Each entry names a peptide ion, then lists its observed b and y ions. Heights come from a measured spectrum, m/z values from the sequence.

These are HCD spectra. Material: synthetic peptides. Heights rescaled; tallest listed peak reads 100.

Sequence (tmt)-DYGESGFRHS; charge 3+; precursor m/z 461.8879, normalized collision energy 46
106.050 4 y1
243.109 12 y2
302.154 1 y5++
345.197 100 b1
399.210 4 y3
508.260 39 b2
546.278 4 y4
565.282 38 b3
603.300 10 y5
690.332 6 y6
694.325 6 b4
781.357 1 b5

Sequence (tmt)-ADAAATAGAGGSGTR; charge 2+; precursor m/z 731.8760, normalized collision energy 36
175.119 22 y1
276.167 1 y2
301.207 28 b1
333.188 4 y3
416.234 100 b2
420.220 3 y4
477.242 4 y5
487.271 29 b3
534.263 7 y6
558.308 35 b4
605.300 4 y7
629.346 31 b5
662.322 15 y8
730.393 21 b6
733.359 17 y9
801.430 15 b7
834.406 22 y10
858.452 14 b8
905.444 27 y11
929.489 15 b9
976.481 25 y12
986.510 8 b10
1043.532 7 b11
1047.518 68 y13
1130.564 5 b12
1162.545 26 y14
1187.585 3 b13
1288.633 8 b14

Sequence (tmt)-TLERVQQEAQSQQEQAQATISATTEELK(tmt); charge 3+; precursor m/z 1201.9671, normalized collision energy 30
331.218 16 b1
365.226 6 b4++
376.276 100 y1
444.302 8 b2
489.360 55 y2
573.345 13 b3
607.341 22 b8++
618.402 50 y3
642.859 11 b9++
706.888 23 b10++
729.446 21 b4
747.445 33 y4
750.404 22 b11++
814.434 36 b12++
828.514 10 b5
848.493 46 y5
878.463 50 b13++
942.984 60 b14++
949.540 48 y6
956.573 12 b6
1007.014 72 b15++
1020.577 37 y7
1042.532 31 b16++
1084.631 14 b7
1106.561 36 b17++
1107.609 95 y8
1142.080 11 b18++

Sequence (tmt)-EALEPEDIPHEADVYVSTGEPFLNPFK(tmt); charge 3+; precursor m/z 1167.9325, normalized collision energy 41
359.213 22 b1
376.276 37 y1
430.250 33 b2
523.344 10 y2
543.334 36 b3
620.397 69 y3
672.377 100 b4
680.851 9 b10++
734.440 18 y4
745.372 9 b11++
769.429 1 b5
780.891 3 b12++
838.404 19 b13++
847.524 6 y5
887.938 4 b14++
898.472 7 b6
969.470 2 b15++
994.592 2 y6
1013.499 88 b7
1091.645 9 y7
1126.583 28 b8
1277.709 2 y9
1465.789 1 y11

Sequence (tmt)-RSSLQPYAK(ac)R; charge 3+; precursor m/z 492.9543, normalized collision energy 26
175.119 16 y1
193.639 2 b1++
237.155 4 b2++
280.671 7 b3++
337.213 11 b4++
338.692 40 y5++
345.224 2 y2
401.243 100 b5++
416.262 8 y3
449.769 7 b6++
531.301 10 b7++
566.819 13 b8++
579.325 7 y4
651.872 15 b9++
676.378 43 y5
801.478 7 b5
804.436 3 y6
1004.552 2 y8